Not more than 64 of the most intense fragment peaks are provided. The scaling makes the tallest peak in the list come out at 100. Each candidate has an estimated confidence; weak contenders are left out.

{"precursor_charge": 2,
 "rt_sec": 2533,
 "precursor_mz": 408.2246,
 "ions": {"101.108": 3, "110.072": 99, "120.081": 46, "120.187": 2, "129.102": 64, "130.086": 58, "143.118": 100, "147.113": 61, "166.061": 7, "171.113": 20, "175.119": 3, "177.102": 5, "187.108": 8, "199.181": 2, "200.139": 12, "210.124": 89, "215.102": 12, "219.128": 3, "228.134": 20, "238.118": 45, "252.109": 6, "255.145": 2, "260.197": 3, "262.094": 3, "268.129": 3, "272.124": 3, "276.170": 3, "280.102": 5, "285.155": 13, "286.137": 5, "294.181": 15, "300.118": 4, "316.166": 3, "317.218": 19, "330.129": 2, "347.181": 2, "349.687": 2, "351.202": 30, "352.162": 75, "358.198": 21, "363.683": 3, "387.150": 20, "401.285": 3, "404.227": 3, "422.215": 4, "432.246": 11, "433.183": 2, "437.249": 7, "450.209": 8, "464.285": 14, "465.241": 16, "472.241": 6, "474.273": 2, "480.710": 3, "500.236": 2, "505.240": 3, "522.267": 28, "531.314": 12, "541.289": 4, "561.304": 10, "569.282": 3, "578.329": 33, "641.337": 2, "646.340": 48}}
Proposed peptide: unidentified

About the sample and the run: The material is from Drosophila melanogaster. Protein digestion was performed with trypsin. Acquired on Q Exactive with HCD.